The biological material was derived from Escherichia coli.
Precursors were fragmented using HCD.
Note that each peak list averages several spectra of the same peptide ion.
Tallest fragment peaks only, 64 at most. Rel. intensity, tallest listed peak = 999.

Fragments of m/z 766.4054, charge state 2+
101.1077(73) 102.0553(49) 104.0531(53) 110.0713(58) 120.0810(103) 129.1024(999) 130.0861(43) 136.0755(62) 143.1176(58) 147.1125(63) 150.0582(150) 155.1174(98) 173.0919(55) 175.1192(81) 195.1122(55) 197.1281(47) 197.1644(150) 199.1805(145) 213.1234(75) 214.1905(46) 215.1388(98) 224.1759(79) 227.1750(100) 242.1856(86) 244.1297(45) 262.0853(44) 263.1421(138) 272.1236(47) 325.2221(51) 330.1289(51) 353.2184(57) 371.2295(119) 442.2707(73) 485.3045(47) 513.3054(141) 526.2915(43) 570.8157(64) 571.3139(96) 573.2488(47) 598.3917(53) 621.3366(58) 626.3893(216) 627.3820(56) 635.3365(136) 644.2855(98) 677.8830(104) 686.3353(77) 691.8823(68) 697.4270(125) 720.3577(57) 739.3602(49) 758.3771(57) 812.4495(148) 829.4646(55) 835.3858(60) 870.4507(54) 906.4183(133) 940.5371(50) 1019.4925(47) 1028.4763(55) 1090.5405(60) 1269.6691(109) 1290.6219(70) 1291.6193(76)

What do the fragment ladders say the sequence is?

A precursor at m/z 766.4054 with charge 2+ means a neutral mass of 1530.796 Da.

y ladder, read from the C-terminal end, beginning with water plus a proton (19.018):
y1 150.0582: +131.0404 = M
y2 263.1421: +113.0839 = L/I
y(n) 720.3577: +457.2156 = a stretch of undetermined residues
y(n) 835.3858: +115.0281 = D
y(n) 906.4183: +71.0325 = A
y(n) 1019.4925: +113.0742 = L/I
y(n) 1090.5405: +71.0480 = A
y(n) 1290.6219: +200.0814 = a gap that could be A + E, or C + P
Last y ion to whole peptide (MH+): 241.18 = a gap that could be K + L/I

b series, N-terminal residue first, counted from a proton (1.007):
b2 242.1856: +241.1783 = a gap that could be K + L/I
b3 371.2295: +129.0439 = E
b4 442.2707: +71.0412 = A
b5 513.3054: +71.0347 = A
b6 626.3893: +113.0839 = L/I
b7 697.4270: +71.0377 = A
b8 812.4495: +115.0225 = D
b9 940.5371: +128.0876 = K
b(n) 1269.6691: +329.1320 = a stretch of undetermined residues
Step from the final b ion to the whole peptide (MH+ - H2O): 244.12 = a gap that could be F + P, or L/I + M

Sequence with mass gaps: <gap 241.1783>EAALADK<gap 329.1320>LM. L = Leu or Ile.

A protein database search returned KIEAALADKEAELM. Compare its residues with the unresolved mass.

Gap 241.1783 -> KI (241.179)
Gap 329.1320 -> EAE (329.122)
Total: 1530.796 Da calculated, 1530.796 Da from the precursor.

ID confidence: secure, 99%
Assigned peaks: 101.11 = a1, 102.06 = imm. E, 104.05 = imm. M, 150.06 = y1, 214.19 = a2, 224.18 = b2-H2O, 242.19 = b2, 244.13 = DK internal, 263.14 = y2, 272.12 = EAA internal, 330.13 = EAE internal, 353.22 = b3-H2O, 371.23 = b3, 442.27 = b4, 485.30 = a5, 513.31 = b5, 526.29 = b10-H2O++, 570.82 = b11++, 598.39 = a6, 626.39 = b6, 627.38 = b6 isotope, 635.34 = b12++, 691.88 = b13++, 697.43 = b7, 720.36 = y6, 812.45 = b8, 835.39 = y7, 906.42 = y8, 940.54 = b9, 1019.49 = y9, 1090.54 = y10, 1269.67 = b12, 1290.62 = y12, 1291.62 = y12 isotope